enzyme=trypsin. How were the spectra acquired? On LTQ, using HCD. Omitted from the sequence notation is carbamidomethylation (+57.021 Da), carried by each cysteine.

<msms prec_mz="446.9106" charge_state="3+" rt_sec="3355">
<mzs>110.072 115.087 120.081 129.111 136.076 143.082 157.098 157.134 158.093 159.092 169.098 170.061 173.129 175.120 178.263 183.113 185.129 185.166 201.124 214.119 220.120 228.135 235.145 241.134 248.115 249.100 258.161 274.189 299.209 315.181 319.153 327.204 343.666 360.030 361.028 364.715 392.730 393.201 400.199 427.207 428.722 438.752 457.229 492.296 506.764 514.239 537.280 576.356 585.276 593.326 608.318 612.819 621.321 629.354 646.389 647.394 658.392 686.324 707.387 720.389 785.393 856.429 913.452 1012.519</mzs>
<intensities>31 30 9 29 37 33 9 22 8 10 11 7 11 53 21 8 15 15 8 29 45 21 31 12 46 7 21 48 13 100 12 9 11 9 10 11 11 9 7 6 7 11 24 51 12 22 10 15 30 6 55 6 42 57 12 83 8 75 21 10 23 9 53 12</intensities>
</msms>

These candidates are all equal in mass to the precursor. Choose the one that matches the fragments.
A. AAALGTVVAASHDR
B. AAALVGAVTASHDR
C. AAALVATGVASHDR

Answer: B

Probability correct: 0.99
Peak annotations:
175.120	y1
427.207	y3
514.239	y4
585.276	y5
686.324	y6
343.666	y6^2
785.393	y7
393.201	y7^2
856.429	y8
428.722	y8^2
913.452	y9
457.229	y9^2
1012.519	y10
506.764	y10^2
143.082	b2
214.119	b3
327.204	b4
158.093	y1-17
115.087	a2
299.209	a4
228.135	internal VGA
110.072	imm. H